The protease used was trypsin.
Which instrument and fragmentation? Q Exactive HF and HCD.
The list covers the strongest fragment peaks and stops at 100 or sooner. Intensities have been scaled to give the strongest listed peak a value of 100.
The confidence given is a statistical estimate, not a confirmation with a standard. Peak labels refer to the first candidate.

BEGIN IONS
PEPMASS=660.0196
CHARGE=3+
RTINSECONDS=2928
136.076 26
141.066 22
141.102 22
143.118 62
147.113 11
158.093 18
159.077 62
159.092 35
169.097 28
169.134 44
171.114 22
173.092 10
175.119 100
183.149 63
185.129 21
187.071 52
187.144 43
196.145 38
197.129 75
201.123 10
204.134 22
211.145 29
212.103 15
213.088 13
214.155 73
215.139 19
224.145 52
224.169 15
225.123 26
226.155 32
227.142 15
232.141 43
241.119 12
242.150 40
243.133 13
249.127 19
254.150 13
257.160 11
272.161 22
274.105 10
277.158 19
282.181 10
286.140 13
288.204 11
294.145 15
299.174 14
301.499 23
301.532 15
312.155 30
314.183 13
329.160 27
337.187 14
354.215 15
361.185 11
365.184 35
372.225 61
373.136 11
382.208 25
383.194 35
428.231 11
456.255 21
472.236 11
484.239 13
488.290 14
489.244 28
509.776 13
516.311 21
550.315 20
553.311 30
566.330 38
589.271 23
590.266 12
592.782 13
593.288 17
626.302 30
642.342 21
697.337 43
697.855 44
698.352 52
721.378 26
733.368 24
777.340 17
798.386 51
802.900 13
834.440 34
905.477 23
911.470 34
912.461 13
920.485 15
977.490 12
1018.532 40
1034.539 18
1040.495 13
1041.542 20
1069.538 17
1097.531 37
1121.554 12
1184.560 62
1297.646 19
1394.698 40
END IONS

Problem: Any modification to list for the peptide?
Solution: No, none.

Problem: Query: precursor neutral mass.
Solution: It is 1977.037 Da, since (m/z − 1.00728) × 3 gives that value.

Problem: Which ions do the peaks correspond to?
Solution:
y1-NH3: 158.093
y1: 175.119
a2: 214.155
b2-NH3: 225.123
b2: 242.150
int. LSA-H2O: 254.150
int. LSA: 272.161
int. SGE: 274.105
int. LAP: 282.181
b3-NH3: 312.155
y3: 361.185
b4-H2O: 382.208
b4-NH3: 383.194
int. PLSGE: 484.239
y4: 489.244
b6-H2O: 566.330
y11 2+: 592.782
y11 2+ iso1: 593.288
y5: 626.302
y6: 697.337
y13 2+: 697.855
y13 2+ iso1: 698.352
y14 2+: 733.368
y7: 798.386
y8: 911.470
y9: 1040.495
y10: 1097.531
y11: 1184.560
y12: 1297.646
y13: 1394.698

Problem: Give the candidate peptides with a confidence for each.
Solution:
* QLSALAPLSGELTAHQADR | 99%

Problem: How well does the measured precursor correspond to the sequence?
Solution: The error is +4.6 ppm relative to the theoretical m/z of 660.0166.